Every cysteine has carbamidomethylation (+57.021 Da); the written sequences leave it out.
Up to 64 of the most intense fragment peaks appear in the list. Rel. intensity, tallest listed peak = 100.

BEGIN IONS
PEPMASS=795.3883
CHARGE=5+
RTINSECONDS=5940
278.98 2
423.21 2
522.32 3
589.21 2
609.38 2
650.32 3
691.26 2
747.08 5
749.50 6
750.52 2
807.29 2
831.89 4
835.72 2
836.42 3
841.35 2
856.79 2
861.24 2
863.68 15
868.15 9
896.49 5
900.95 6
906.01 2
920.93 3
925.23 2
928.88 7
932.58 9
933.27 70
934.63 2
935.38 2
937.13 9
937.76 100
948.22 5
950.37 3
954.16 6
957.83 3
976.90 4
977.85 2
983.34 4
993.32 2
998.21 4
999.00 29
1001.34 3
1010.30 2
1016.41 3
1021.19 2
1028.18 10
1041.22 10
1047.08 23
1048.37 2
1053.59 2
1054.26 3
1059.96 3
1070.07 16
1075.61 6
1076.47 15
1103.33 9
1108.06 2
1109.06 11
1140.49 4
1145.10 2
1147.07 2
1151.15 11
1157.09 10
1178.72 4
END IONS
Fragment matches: y2 = 278.98, b6 = 650.32, b7 = 749.50, b8 = 836.42, b19^2 = 933.27, b7 isotope = 750.52
Likeliest peptide: NLPVILVSGSPNTNDLSSGHLLHHTLGTHDFEYQME
Confidence in the match: 0.90
Modified residues: none | Formula: C174H266N48O57S | Monoisotopic mass: 3971.9112 Da | Error: -1.5 ppm | Intensity explained: 17% | Backbone bonds with an ion: 5 of 35 | Observed mass: 3971.905 Da

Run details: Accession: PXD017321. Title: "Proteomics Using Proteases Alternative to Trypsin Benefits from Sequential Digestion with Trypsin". Source species: Schizosaccharomyces pombe OY26. Recorded for this sample: strain: oy26; material: whole cell lysate; extract: in-gel digest with GluC. Protease: Glu-C. The fragmentation method was CID, and the measurements were made on LTQ Orbitrap Elite. Fragment tolerance: 0.5 m/z.